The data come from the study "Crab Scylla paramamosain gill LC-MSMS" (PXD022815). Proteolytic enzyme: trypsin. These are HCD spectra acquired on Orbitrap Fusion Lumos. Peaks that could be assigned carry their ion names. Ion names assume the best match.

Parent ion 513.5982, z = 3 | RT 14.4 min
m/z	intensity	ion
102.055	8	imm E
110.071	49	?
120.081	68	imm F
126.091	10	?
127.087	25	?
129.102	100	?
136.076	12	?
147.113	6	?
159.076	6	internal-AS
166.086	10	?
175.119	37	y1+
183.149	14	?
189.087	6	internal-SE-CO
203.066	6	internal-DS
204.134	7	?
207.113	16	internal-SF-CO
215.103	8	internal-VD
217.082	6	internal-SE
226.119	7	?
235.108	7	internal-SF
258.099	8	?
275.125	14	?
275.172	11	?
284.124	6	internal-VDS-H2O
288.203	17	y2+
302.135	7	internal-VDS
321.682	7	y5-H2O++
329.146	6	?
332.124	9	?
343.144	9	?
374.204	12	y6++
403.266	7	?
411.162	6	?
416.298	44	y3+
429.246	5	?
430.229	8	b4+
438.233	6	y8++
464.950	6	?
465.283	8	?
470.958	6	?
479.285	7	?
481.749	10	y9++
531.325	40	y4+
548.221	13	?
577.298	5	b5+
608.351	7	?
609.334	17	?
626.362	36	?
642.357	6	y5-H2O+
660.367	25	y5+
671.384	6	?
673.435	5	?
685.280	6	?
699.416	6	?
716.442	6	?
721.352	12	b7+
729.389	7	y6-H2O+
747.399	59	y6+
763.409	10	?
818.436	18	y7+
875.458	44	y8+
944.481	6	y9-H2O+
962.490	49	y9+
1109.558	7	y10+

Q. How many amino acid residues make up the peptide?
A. 14 residues long.

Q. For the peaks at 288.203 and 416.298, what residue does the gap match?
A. Between the peaks lies a gap of 128.095, matching lysine (K), for which the residue mass is 128.095.

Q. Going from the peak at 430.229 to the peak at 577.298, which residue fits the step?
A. The gap comes to 147.069. The residue that fits is phenylalanine (F), residue mass 147.068.

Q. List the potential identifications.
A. KVDSFSGASEDKLR
Estimated confidence: firm, 99%

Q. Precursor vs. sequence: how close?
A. Calc. m/z 513.5985, error -0.6 ppm.

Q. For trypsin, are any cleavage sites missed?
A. No cut occurred after K1 and K12, so the count is 2.

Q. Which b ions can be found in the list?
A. b4, b5 and b7.

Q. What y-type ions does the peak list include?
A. y1, y2, y3, y4, y5, y6, y7, y8, y9 and y10.